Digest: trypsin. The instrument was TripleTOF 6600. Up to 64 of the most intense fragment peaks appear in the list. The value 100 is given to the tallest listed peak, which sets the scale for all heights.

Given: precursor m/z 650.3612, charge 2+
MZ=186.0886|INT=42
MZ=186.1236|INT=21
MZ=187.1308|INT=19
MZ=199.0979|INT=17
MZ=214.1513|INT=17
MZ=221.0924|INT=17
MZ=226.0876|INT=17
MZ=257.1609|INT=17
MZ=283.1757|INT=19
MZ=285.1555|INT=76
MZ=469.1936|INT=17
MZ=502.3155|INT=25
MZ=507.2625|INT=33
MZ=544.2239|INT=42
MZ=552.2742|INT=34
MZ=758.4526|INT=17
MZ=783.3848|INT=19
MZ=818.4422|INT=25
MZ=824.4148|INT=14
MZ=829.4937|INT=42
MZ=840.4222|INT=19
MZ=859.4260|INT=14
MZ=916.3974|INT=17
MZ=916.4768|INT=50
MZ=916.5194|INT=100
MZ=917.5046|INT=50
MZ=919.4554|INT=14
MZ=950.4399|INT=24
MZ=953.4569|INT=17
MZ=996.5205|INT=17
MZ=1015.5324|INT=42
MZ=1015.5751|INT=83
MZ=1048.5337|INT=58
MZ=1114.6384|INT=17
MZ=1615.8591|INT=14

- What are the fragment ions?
  y4+: 502.32
y6+ +QQ: 758.45
y7+ +A: 829.49
y8+ +S: 916.52
y9+ +V: 1015.58
y10+ +V: 1114.64
b2+ +AN: 186.09
b3+ +V: 285.16
a3+: 257.16

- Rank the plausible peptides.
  {"ANVVSAQQELLK": "99%"}

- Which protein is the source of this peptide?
  Fructose-bisphosphate aldolase (T265_04184, A0A075A0M6), residues 532 to 543; number of other genes with the same peptide: 1.

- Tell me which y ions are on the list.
  y4, y6, y7, y8, y9 and y10.